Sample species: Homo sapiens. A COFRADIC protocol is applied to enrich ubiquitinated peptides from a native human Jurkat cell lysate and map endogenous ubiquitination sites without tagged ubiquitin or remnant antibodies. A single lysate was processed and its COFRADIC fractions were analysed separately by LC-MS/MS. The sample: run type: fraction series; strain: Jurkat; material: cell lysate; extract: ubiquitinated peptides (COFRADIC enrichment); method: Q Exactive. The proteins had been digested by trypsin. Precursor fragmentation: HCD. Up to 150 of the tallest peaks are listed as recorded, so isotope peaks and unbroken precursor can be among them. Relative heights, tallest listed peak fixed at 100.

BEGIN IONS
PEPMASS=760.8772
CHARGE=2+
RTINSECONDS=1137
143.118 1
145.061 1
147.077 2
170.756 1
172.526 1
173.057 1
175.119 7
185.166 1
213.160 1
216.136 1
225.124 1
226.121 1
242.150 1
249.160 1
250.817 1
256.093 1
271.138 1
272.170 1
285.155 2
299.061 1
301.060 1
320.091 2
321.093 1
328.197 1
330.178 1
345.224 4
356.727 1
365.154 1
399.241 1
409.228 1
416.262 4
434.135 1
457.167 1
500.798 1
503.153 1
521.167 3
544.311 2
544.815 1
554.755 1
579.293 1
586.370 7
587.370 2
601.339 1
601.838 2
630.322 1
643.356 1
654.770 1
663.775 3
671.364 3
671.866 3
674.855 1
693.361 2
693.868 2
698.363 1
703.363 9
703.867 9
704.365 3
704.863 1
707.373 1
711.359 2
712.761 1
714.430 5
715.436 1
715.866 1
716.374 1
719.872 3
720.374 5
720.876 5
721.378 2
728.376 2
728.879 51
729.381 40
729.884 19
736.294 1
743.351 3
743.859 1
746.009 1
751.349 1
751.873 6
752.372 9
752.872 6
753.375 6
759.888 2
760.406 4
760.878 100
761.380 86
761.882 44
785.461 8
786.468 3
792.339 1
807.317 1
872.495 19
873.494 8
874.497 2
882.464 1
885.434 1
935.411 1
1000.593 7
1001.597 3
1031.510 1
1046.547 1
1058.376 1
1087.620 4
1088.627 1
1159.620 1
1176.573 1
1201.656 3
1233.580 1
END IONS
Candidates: {"DGM[+15.9949]NSKSAQGLAGLR": "confident, 99%"}
Calculated mass: 1519.7413 Da
Explained intensity: 87%
Protein: Ubiquitin carboxyl-terminal hydrolase 2 (USP2, O75604)
Protein positions: 256-270
Species: Homo sapiens
Residues whose order the peaks leave open: G10-L11, G13-L14
Interpreted peaks:
- a2, 145.061
- b2, 173.057
- y1, 175.119
- SK internal, 216.136
- GLA internal, 242.150
- b3-CH4SO, 256.093
- b3, 320.091
- b3 isotope, 321.093
- y3-NH3, 328.197
- NSK internal, 330.178
- y3, 345.224
- y4-NH3, 399.241
- y4, 416.262
- b4, 434.135
- b5-CH4SO, 457.167
- y10 2+, 500.798
- b5-H2O, 503.153
- b5, 521.167
- y11 2+, 544.311
- y11 2+ isotope, 544.815
- y6, 586.370
- y6 isotope, 587.370
- y12 2+, 601.339
- y14-CH4SO 2+, 671.364
- y14-CH4SO 2+ isotope, 671.866
- y13 2+, 674.855
- y14 2+, 703.363
- y14 2+ isotope, 703.867
- y14 2+ 2nd isotope, 704.365
- y14 2+ 3rd isotope, 704.863
- y7, 714.430
- y7 isotope, 715.436
- parent-CH4SO 2+, 728.879
- parent-CH4SO 2+ isotope, 729.381
- parent-CH4SO 2+ 2nd isotope, 729.884
- b7, 736.294
- parent-H2O 2+, 751.873
- parent-NH3 2+, 752.372
- parent-NH3 2+ isotope, 752.872
- parent-NH3 2+ 2nd isotope, 753.375
- parent 2+, 760.878
- parent 2+ isotope, 761.380
- parent 2+ 2nd isotope, 761.882
- y8, 785.461
- y8 isotope, 786.468
- y9, 872.495
- y9 isotope, 873.494
- y9 2nd isotope, 874.497
- y10, 1000.593
- y10 isotope, 1001.597
- y11, 1087.620
- y11 isotope, 1088.627
- y12, 1201.656